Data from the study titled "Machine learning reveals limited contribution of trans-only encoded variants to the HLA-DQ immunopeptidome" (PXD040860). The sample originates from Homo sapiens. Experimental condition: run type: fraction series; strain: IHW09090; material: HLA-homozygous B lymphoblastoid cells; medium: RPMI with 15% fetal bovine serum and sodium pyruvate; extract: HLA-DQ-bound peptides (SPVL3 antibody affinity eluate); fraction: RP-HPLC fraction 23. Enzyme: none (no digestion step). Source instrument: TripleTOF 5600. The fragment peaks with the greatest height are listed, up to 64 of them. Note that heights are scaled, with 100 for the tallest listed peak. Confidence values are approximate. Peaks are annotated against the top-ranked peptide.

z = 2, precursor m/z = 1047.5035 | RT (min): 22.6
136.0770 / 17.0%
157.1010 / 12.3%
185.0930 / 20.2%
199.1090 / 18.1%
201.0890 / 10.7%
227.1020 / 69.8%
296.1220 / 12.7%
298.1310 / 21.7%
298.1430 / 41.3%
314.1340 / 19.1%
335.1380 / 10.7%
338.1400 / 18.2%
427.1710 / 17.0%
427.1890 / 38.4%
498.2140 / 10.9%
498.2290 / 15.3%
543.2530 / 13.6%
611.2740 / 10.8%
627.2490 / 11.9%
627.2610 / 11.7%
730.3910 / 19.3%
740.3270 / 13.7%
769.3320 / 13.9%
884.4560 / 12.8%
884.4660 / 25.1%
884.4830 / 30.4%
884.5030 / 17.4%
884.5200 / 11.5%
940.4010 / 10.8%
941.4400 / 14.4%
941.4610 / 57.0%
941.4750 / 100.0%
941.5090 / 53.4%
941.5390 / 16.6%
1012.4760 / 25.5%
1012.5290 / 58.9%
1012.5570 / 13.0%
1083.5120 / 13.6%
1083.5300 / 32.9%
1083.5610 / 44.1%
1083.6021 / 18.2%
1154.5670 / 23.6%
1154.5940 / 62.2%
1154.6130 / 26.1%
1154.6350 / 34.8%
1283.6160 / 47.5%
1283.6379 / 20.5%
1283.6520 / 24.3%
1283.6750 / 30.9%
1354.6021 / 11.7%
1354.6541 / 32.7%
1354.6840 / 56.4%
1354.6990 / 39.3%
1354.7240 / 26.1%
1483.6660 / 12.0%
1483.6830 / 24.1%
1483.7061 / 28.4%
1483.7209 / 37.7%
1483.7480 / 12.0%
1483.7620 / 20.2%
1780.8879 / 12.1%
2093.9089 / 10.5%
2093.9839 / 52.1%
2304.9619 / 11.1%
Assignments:
m/z 730.3910: y6
m/z 884.4660: y8
m/z 941.4750: y9
m/z 1012.5290: y10
m/z 1083.5610: y11
m/z 1154.5940: y12
m/z 1283.6379: y13
m/z 1354.6840: y14
m/z 1483.7209: y15
m/z 1780.8879: y18
m/z 185.0930: b2
m/z 314.1340: b3
m/z 611.2740: b6
m/z 940.4010: b9
m/z 296.1220: b3-H2O
m/z 2093.9839: prec
m/z 627.2610: PEAEAE internal
Assignment: SPEPEAEAEAAAGPGPCERLL (firm, 99%)
Chemical formula: C88H140N24O33S
Matched intensity: 35%
Bonds covered: 11 of 20
Protein's organism: Homo sapiens
Precursor neutral mass: 2092.992 Da
Order not shown by the fragments: S1-P2, P4-A6, P14-G15, P16-L21